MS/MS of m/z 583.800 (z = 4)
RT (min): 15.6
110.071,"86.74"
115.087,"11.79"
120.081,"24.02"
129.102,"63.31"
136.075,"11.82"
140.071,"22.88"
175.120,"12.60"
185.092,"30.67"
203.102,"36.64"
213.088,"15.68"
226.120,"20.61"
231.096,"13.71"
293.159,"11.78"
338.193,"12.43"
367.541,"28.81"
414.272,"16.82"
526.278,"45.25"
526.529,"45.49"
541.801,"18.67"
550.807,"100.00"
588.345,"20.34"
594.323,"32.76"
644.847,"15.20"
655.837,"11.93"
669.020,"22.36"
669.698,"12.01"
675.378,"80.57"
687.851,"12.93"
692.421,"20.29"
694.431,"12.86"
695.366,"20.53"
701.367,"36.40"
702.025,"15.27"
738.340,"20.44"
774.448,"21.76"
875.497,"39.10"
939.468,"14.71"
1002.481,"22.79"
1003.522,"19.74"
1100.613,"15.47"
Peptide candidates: {"ETPPEKGGFTTSPQTVSGVKER": 0.99}
Mods: none | Elemental formula: C100H162N28O36 | Monoisotopic mass: 2331.1707 Da | Explained intensity: 65% | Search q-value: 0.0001 | Source protein: Catalase (Amuc_2070, B2UPA8) | Taxon: Akkermansia muciniphila | Precursor neutral mass: 2331.171 Da | Order not shown by the fragments: E1-T2, P4-F9, P13-Q14, G18-E21
Peak assignments: 120.08 is F immonium | 175.12 is y1 | 185.09 is SP internal | 203.10 is a2 | 213.09 is b2-H2O | 226.12 is PQ internal | 231.10 is b2 | 338.19 is y6²⁺ | 367.54 is y10³⁺ | 526.28 is y20⁴⁺ | 526.53 is y20⁴⁺ isotope | 541.80 is y10-H2O²⁺ | 550.81 is y10²⁺ | 588.35 is y5 | 594.32 is y11²⁺ | 644.85 is y12²⁺ | 669.02 is y19³⁺ | 675.38 is y6 | 695.37 is y13²⁺ | 701.37 is y20³⁺ | 774.45 is y7 | 875.50 is y8 | 1100.61 is y10

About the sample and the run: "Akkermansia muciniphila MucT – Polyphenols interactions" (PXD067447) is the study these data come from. Sample origin: Akkermansia muciniphila ATCC BAA-835. Experimental condition: strain: MucT (ATCC BAA-835); material: cells; medium: basal medium; treatment: vehicle control; time: 12 h. The digestion used trypsin. The instrument in this experiment was Orbitrap Exploris 480; ions were fragmented by HCD.